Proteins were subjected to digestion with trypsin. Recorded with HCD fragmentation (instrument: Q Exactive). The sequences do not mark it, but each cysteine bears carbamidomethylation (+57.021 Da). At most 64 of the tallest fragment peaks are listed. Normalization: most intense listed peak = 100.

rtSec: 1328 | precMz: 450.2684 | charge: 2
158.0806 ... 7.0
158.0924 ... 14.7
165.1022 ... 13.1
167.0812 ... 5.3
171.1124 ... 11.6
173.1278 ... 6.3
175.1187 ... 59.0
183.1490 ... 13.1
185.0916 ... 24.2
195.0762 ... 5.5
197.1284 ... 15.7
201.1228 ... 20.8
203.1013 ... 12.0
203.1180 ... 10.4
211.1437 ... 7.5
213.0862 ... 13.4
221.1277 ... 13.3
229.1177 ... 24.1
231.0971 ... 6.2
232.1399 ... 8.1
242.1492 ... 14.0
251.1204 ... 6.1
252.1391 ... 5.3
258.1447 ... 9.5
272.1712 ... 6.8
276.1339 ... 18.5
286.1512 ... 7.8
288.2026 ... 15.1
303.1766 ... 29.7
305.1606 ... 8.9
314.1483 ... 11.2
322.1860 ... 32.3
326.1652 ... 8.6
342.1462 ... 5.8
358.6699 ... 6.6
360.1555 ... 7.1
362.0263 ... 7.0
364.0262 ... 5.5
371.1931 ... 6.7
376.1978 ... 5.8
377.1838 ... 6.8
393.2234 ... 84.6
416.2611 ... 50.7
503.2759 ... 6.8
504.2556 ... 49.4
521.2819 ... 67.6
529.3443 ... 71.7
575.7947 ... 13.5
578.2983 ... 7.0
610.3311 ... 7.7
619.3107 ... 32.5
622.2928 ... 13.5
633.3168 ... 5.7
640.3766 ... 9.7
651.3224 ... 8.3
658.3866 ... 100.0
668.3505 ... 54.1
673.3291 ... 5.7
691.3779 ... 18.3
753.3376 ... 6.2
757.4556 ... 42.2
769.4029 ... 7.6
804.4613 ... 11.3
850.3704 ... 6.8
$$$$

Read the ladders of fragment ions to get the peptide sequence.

From precursor m/z 450.2684 and charge 2+, the neutral mass comes to 898.522 Da.

Start at 19.018 (water plus a proton) and follow the y series from the C-terminus:
y1 175.1187: +156.1009 = R
y2 232.1399: +57.0212 = G
y3 303.1766: +71.0367 = A
y4 416.2611: +113.0845 = L/I
y5 529.3443: +113.0832 = L/I
y6 658.3866: +129.0423 = E
y7 757.4556: +99.0690 = V
Subtract the last y ion from the whole peptide (MH+): 142.07 = a gap consistent with A + A

b-ion series, N-terminus onward, starting at 1.007 (a proton):
b ion 242.1492: +241.1419 = a gap (could be L/I + Q, in either order)
b ion 371.1931: +129.0439 = E

Together the steps give (142.07 Da)VELLAGR, with each open stretch written as its mass. Mass does not tell L from I, so L stands for either.

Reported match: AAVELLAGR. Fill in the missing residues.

- AA: calculated 142.074, observed 142.07
The whole peptide comes to 898.524 Da, against 898.522 measured.

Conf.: secure
Fragment assignments:
ion	m/z
y1-NH3	158.09
y1	175.12
y2	232.14
b3	242.15
y3-NH3	286.15
y3	303.18
b4	371.19
y4	416.26
y5	529.34
y6-H2O	640.38
y6	658.39
y7	757.46